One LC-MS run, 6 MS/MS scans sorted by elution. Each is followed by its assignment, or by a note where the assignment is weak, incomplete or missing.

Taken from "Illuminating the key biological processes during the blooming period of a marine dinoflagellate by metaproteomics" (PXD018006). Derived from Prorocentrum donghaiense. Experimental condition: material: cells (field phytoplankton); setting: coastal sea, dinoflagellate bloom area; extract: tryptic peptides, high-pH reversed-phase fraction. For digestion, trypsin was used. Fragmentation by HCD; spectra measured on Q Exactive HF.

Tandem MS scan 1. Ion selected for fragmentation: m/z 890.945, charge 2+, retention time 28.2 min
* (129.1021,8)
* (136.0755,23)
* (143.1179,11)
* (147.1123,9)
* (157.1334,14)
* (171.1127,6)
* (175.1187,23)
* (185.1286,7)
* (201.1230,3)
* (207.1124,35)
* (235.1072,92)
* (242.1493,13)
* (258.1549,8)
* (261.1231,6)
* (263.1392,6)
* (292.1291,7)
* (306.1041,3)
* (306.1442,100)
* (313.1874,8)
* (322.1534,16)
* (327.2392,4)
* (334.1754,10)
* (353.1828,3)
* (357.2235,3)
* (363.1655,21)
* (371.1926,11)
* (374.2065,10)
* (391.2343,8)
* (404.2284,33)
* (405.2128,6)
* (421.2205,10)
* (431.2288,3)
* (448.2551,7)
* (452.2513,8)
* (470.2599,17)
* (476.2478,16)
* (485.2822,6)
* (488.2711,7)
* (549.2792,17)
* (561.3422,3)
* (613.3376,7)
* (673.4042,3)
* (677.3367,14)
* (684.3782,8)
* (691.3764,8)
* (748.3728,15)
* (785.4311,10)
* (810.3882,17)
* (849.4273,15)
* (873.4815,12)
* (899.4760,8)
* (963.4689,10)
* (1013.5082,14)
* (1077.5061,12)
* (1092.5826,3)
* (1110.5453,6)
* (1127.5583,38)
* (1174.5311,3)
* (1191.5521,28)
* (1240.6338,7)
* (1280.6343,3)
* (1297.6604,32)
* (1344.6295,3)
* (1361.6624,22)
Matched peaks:
175.1187 → y1
322.1534 → y2
421.2205 → y3
549.2792 → y4
677.3367 → y5
748.3728 → y6
849.4273 → y7
963.4689 → y8
1077.5061 → y9
1191.5521 → y10
1361.6624 → y12
235.1072 → b2
306.1442 → b3
476.2478 → b5
258.1549 → y2-CH4SO
357.2235 → y3-CH4SO
485.2822 → y4-CH4SO
613.3376 → y5-CH4SO
684.3782 → y6-CH4SO
1013.5082 → y9-CH4SO
1127.5583 → y10-CH4SO
1174.5311 → y10-NH3
1240.6338 → y11-CH4SO
1297.6604 → y12-CH4SO
1344.6295 → y12-NH3
207.1124 → a2
448.2551 → a5
143.1179 → internal IG-CO
157.1334 → internal AI-CO
171.1127 → internal IG
185.1286 → internal AI
242.1493 → internal AIG
405.2128 → internal YAIG
136.0755 → Imm-Y
Proposed peptides:
1) AYAIGINNNTAQQVM[+15.9949]R isolated at M+1, very high, 99%
From protein: Proteasome subunit alpha type (PCOR1329_LOCUS74606, A0ABN9XD43) | Location: 200-215

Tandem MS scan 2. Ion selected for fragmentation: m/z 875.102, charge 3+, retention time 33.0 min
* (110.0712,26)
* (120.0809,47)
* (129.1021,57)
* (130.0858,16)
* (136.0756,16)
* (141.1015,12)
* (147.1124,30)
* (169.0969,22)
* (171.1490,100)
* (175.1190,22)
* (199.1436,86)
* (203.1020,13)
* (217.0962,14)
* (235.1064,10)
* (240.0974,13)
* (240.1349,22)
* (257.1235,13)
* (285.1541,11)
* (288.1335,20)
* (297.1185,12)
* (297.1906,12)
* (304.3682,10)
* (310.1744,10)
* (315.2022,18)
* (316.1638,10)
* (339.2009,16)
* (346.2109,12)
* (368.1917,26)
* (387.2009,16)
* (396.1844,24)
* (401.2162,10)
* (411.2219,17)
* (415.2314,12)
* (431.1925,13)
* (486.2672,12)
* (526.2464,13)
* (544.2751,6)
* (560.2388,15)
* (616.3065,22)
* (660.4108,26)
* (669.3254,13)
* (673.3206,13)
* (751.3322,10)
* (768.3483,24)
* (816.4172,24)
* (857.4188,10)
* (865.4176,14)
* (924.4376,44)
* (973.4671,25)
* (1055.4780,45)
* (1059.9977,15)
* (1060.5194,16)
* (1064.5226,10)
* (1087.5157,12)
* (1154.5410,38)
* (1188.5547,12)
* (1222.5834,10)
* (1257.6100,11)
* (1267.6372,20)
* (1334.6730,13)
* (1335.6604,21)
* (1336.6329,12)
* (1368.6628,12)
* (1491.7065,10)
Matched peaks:
147.1124 → y1
310.1744 → y2
411.2219 → y3
526.2464 → y4
768.3483 → y6
924.4376 → y8
1055.4780 → y9
1154.5410 → y10
1267.6372 → y11
1368.6628 → y12
1059.9977 → y19^2+
199.1436 → b2
346.2109 → b3
129.1021 → y1-H2O
130.0858 → y1-NH3
751.3322 → y6-NH3
415.2314 → b4-H2O
486.2672 → b5-H2O
669.3254 → b13-H2O^2+
171.1490 → a2
141.1015 → internal AP-CO
169.0969 → internal AP
217.0962 → internal FS-H2O
235.1064 → internal FS
240.1349 → internal APA
288.1335 → internal VMG
297.1906 → internal PAK
387.2009 → internal VMGV
110.0712 → Imm-H
120.0809 → Imm-F
136.0756 → Imm-Y
Proposed peptides:
1) VVFSAPAKDDSHTIVMGVNQDTYK isolated at M+1, very high, 99%

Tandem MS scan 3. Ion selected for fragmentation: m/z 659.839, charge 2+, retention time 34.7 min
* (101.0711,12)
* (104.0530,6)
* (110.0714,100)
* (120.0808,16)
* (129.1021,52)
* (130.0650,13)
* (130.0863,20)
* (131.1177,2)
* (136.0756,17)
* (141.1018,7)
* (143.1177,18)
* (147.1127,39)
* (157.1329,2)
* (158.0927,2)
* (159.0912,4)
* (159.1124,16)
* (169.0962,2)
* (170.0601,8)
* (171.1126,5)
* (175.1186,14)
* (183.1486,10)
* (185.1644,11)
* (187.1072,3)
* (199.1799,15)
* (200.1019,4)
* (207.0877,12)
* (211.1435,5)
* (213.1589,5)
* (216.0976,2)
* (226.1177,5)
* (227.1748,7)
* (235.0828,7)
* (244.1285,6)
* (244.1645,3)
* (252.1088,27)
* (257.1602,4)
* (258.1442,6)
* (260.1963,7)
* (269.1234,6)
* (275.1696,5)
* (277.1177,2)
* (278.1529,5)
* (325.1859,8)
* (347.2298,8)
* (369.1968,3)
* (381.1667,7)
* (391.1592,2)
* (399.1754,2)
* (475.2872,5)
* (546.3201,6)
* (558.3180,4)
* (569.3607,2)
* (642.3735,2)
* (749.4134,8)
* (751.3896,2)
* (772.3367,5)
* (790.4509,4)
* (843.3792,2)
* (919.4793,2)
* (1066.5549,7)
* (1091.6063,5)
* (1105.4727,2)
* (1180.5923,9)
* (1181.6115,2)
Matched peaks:
147.1127 → y1
260.1963 → y2
347.2298 → y3
475.2872 → y4
546.3201 → y5
790.4509 → y7
919.4793 → y8
1066.5549 → y9
1180.5923 → y10
252.1088 → b2
399.1754 → b3
772.3367 → b6
843.3792 → b7
129.1021 → y1-H2O
130.0863 → y1-NH3
642.3735 → y6-NH3
235.0828 → b2-NH3
381.1667 → b3-H2O
200.1019 → internal AQ
216.0976 → internal QS
277.1177 → internal FE
391.1592 → internal NFE
101.0711 → Imm-Q
104.0530 → Imm-M
110.0714 → Imm-H
120.0808 → Imm-F
Proposed peptides:
1) HNFEMLAQSLK isolated at M+1, very high, 99%

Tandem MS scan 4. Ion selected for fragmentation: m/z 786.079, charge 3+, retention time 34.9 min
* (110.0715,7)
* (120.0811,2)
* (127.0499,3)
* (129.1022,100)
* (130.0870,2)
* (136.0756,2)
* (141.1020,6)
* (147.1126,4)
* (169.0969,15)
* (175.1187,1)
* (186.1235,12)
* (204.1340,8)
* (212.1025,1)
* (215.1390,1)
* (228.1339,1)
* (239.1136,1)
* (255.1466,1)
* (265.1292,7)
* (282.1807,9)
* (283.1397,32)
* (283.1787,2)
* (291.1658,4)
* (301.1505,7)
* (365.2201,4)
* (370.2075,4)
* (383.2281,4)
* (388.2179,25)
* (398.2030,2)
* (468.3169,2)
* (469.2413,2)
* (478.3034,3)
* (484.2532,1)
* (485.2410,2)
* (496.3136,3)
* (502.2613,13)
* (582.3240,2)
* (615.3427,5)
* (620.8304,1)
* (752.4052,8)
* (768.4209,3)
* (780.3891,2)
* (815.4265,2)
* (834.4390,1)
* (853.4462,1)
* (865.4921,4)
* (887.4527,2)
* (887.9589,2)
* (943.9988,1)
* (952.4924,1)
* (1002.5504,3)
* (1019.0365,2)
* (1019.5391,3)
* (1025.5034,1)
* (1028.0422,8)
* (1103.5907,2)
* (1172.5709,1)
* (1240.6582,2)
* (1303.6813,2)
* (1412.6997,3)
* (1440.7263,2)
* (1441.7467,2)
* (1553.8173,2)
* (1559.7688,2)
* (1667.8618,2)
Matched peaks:
147.1126 → y1
204.1340 → y2
291.1658 → y3
388.2179 → y4
502.2613 → y5
615.3427 → y6
752.4052 → y7
865.4921 → y8
1002.5504 → y9
1103.5907 → y10
1240.6582 → y11
620.8304 → y11^2+
1412.6997 → y13
1559.7688 → y14
780.3891 → y14^2+
887.4527 → y16^2+
943.9988 → y17^2+
1028.0422 → y19^2+
301.1505 → b3
398.2030 → b4
469.2413 → b5
582.3240 → b6
129.1022 → y1-H2O
130.0870 → y1-NH3
186.1235 → y2-H2O
370.2075 → y4-H2O
484.2532 → y5-H2O
1019.0365 → y19-H2O^2+
283.1397 → b3-H2O
141.1020 → internal PA-CO
169.0969 → internal PA
212.1025 → internal NP
215.1390 → internal LT
228.1339 → internal IN
239.1136 → internal HT
282.1807 → internal PAL
283.1787 → internal GKP
383.2281 → internal PALT
496.3136 → internal PALTL
110.0715 → Imm-H
120.0811 → Imm-F
887.9589 → y16^2+ isotope
1019.5391 → y19-H2O^2+ isotope
Proposed peptides:
1) N[+0.9840]GKPALTLFGDHTHLHINPSGK isolated at M+1, high, 90%

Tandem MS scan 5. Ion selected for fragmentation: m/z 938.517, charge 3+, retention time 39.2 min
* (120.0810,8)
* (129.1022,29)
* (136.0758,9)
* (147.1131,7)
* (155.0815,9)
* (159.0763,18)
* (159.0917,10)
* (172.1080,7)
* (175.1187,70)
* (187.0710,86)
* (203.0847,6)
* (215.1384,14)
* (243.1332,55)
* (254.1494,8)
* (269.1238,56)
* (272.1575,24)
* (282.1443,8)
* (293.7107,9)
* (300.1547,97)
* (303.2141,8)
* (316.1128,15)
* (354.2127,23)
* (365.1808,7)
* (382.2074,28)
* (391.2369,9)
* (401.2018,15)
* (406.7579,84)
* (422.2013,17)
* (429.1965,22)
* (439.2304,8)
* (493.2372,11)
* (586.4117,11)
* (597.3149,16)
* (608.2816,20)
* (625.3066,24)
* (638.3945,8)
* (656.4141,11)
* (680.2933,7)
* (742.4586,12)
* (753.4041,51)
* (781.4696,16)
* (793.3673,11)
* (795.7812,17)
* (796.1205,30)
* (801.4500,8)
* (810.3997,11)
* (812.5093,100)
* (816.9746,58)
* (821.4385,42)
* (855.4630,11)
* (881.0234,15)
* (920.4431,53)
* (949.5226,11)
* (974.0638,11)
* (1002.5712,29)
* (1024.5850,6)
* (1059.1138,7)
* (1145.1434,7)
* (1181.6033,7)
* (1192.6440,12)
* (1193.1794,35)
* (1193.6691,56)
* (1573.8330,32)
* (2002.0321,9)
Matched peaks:
175.1187 → y1
303.2141 → y2
586.4117 → y4
293.7107 → y4^2+
812.5093 → y6
406.7579 → y6^2+
1024.5850 → y8
816.9746 → y14^2+
881.0234 → y15^2+
974.0638 → y16^2+
1002.5712 → y17^2+
1059.1138 → y18^2+
1193.1794 → y21^2+
187.0710 → b2
300.1547 → b3
429.1965 → b4
810.3997 → b8
1181.6033 → b11
2002.0321 → b19
282.1443 → b3-H2O
680.2933 → b7-NH3
793.3673 → b8-NH3
159.0763 → a2
272.1575 → a3
401.2018 → a4
155.0815 → internal PG
215.1384 → internal LT
243.1332 → internal EL
269.1238 → internal PGN
382.2074 → internal PGNL
439.2304 → internal PGNLG
625.3066 → internal PGNLGW
638.3945 → internal PEIR[+14.0157]K
159.0917 → Imm-W
Proposed peptides:
1) GELEPGNLGWKPPLLTSPDPEIR[+14.0157]KR, low, 60%
2) GELEPGNLGWKPPLLTSPDPEIRK[+14.0157]R, very low, 15%
3) GELEPGNLGWKPPLLTSPDPE[+14.0157]IRKR, very low, 10%
Positional isomers that this scan does not fully resolve.

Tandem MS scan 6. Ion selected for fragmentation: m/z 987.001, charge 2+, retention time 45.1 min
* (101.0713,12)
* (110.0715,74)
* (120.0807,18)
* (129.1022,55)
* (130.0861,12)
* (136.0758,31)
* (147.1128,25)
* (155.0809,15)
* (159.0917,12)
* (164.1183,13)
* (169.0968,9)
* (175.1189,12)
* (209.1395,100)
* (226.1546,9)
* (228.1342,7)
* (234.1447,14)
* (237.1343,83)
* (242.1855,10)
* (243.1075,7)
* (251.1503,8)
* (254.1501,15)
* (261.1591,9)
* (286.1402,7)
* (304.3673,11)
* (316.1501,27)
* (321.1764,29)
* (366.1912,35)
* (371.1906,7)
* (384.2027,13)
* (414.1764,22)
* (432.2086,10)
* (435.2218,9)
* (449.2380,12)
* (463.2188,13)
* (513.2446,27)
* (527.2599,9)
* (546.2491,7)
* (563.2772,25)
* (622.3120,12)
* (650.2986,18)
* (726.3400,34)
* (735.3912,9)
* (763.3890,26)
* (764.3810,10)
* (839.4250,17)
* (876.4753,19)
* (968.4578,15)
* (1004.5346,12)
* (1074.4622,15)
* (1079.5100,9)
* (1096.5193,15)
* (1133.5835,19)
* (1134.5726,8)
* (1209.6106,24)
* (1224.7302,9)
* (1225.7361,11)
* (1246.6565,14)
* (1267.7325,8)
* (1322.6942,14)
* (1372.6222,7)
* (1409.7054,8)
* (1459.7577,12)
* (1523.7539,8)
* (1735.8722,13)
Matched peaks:
147.1128 → y1
234.1447 → y2
321.1764 → y3
449.2380 → y4
563.2772 → y5
726.3400 → y6
839.4250 → y7
968.4578 → y8
1096.5193 → y9
1209.6106 → y10
1322.6942 → y11
1459.7577 → y12
1735.8722 → y14
237.1343 → b2
384.2027 → b3
513.2446 → b4
650.2986 → b5
763.3890 → b6
876.4753 → b7
1004.5346 → b8
1133.5835 → b9
1246.6565 → b10
1523.7539 → b12
129.1022 → y1-H2O
130.0861 → y1-NH3
432.2086 → y4-NH3
546.2491 → y5-NH3
1079.5100 → y9-NH3
366.1912 → b3-H2O
209.1395 → a2
622.3120 → a5
735.3912 → a6
243.1075 → internal NQ
251.1503 → internal HL
371.1906 → internal LQE
414.1764 → internal FEH
527.2599 → internal FEHL
101.0713 → Imm-Q
110.0715 → Imm-H
120.0807 → Imm-F
136.0758 → Imm-Y
Proposed peptides:
1) HVFEHLLQEIYNQSSK isolated at M+1, very high, 99%
From protein: Uncharacterized protein (PCOR1329_LOCUS70202, A0ABN9WSI0) | Location: 167-182